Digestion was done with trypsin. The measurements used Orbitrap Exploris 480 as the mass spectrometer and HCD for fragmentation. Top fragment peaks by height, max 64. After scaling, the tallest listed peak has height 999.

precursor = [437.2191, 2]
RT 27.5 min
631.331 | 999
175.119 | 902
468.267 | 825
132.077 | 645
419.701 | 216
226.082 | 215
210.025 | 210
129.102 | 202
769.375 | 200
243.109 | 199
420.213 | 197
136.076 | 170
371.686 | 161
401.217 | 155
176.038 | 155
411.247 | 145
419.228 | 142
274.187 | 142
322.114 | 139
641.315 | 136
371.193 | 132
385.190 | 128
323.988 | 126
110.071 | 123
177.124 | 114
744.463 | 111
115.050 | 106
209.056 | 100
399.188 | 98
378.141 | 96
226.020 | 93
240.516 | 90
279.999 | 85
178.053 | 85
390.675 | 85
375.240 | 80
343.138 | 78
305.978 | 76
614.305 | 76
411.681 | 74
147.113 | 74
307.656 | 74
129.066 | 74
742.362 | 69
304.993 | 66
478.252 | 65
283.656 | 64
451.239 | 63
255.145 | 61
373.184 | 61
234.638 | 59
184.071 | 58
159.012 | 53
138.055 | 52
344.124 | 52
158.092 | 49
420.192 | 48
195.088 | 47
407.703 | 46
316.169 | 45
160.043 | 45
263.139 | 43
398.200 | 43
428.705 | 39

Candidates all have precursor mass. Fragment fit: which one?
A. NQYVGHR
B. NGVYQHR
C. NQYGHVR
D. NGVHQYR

Best fit: C
Tally of matched b and y ions: 6 for A, 1 for B, 8 for C and 1 for D.

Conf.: 0.99
What each peak is: 110.07 = immonium H, 136.08 = immonium Y, 158.09 = y1-NH3, 175.12 = y1, 195.09 = int(GH), 226.08 = b2-NH3, 234.64 = y4²⁺, 243.11 = b2, 274.19 = y2, 307.66 = y5-NH3²⁺, 316.17 = y5²⁺, 371.69 = y6-NH3²⁺, 411.25 = y3, 428.71 = parent-NH3²⁺, 451.24 = y4-NH3, 468.27 = y4, 614.31 = y5-NH3, 631.33 = y5, 742.36 = y6-NH3